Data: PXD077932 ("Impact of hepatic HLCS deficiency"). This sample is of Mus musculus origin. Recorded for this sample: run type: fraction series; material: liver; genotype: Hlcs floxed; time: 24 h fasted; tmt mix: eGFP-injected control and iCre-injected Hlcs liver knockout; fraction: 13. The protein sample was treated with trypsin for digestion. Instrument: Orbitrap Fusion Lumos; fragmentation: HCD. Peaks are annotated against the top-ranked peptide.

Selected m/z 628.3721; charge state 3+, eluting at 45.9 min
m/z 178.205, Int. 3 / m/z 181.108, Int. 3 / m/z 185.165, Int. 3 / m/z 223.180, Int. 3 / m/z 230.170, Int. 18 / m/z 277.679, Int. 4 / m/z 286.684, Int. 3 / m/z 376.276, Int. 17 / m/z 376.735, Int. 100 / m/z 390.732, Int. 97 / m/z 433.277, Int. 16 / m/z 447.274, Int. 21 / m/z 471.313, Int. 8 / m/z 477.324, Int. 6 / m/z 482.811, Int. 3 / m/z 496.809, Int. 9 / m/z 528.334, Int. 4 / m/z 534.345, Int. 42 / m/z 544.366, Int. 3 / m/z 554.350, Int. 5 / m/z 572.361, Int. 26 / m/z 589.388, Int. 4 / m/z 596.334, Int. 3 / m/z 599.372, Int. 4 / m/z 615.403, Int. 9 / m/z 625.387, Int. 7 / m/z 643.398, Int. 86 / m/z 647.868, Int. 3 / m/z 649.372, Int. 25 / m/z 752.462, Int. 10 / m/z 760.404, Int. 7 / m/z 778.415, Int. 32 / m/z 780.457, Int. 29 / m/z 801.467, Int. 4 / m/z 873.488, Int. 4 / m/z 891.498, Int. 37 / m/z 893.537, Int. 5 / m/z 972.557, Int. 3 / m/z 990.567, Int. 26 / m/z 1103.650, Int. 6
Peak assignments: [(376.276, "y1"), (477.324, "y2"), (534.345, "y3"), (649.372, "y4"), (778.415, "y5"), (891.498, "y6"), (990.567, "y7"), (1103.650, "y8"), (471.313, "b2"), (572.361, "b3"), (286.684, "b3++"), (643.398, "b4"), (780.457, "b5"), (390.732, "b5++"), (893.537, "b6"), (447.274, "b6++"), (496.809, "b7++"), (760.404, "y5-H2O"), (873.488, "y6-H2O"), (972.557, "y7-H2O"), (647.868, "y10-NH3++"), (554.350, "b3-H2O"), (277.679, "b3-H2O++"), (625.387, "b4-H2O"), (544.366, "a3"), (615.403, "a4"), (752.462, "a5"), (230.170, "whole tag")]
Peptide matches: {"(+229.16)-AK(+42.01)TAHIVLEDGTK(+229.16)": "90%"}
Chemical formula: C78[13C]8H145N19[15N]2O25 | Mass error: +0.8 ppm | Cleavages seen: 11 of 12 | Source protein: Carbamoyl-phosphate synthase [ammonia], mitochondrial (Cps1, Q8C196) | Species: Mus musculus | Observed mass: 1882.094 Da | Residues the ladder does not order: A1-K2